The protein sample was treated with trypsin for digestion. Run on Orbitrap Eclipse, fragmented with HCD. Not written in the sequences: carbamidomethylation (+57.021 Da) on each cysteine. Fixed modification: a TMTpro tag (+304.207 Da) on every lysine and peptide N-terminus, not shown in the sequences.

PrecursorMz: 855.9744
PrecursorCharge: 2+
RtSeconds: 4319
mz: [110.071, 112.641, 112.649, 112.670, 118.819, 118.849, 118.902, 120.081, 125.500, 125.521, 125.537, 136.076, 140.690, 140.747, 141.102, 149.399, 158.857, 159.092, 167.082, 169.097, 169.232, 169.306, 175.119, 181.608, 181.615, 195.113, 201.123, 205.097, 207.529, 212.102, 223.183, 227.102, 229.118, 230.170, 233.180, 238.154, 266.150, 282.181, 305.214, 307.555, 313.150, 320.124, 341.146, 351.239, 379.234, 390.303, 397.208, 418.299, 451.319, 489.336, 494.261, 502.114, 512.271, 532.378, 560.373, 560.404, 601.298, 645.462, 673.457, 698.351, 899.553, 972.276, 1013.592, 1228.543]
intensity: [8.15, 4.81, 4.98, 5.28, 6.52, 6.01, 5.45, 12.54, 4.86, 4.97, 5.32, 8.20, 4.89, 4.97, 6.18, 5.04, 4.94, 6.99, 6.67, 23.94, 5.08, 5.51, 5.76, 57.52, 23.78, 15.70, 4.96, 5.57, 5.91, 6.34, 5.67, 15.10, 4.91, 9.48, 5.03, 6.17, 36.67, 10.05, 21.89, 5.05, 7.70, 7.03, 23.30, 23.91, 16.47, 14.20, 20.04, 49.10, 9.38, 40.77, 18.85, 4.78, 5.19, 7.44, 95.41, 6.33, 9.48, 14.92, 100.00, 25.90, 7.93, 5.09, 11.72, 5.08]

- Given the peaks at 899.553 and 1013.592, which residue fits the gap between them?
  The gap is 114.039, which matches asparagine (N), residue mass 114.043.

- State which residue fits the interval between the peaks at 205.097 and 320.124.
  The two peaks differ by 115.027; this matches aspartate (D), residue mass 115.027.

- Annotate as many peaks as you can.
  205.10: y1+; 320.12: y2+; 601.30: y5+; 698.35: y6+; 418.30: b1+; 489.34: b2+; 560.37: b3+; 673.46: b4+; 899.55: b6+; 1013.59: b7+; 390.30: a1+; 532.38: a3+; 645.46: a4+; 141.10: int. PA-CO; 169.10: int. PA; 195.11: int. PP; 201.12: int. ID-CO; 212.10: int. NP; 227.10: int. PE; 229.12: int. ID; 266.15: int. PPA; 282.18: int. ALP; 341.15: int. PEN; 379.23: int. PPAI; 397.21: int. PAID; 494.26: int. PPAID; 159.09: imm(W); 305.21: intact tag

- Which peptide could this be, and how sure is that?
  LAALPENPPAIDW
Match confidence: very high

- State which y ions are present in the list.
  y1, y2, y5 and y6.

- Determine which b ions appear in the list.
  b1, b2, b3, b4, b6 and b7.